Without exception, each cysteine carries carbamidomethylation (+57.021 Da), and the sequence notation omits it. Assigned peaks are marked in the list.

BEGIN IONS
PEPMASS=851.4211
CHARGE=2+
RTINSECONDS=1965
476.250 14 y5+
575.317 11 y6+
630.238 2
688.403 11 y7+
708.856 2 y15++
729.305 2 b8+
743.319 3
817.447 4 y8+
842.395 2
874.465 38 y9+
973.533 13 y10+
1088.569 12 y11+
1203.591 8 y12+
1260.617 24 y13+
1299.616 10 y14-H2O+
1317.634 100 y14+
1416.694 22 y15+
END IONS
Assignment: ADVVGGDDVGEIVNGGTK
Estimated confidence: almost certain
Runners-up: -
PTMs: none | Calculated monoisotopic mass: 1700.8217 Da | Precursor mass error: +3.5 ppm | Intensity explained: 98% | Bonds covered: 11 of 17 | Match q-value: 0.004

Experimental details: Taxon: Arabidopsis thaliana. Thylakoids pelleted from leaf homogenate; plastoglobules released by sonication and floated on sucrose, lyophilized; SDS-PAGE, lanes cut into 7 or 9 slices, in-gel trypsin digestion; label-free nano-LC-MS/MS on Q Exactive. Sample conditions: strain: Col-0; time: 2.5 weeks growth; medium: soil, 16 hour photoperiod. Cleavage enzyme: trypsin. These spectra were measured on Q Exactive.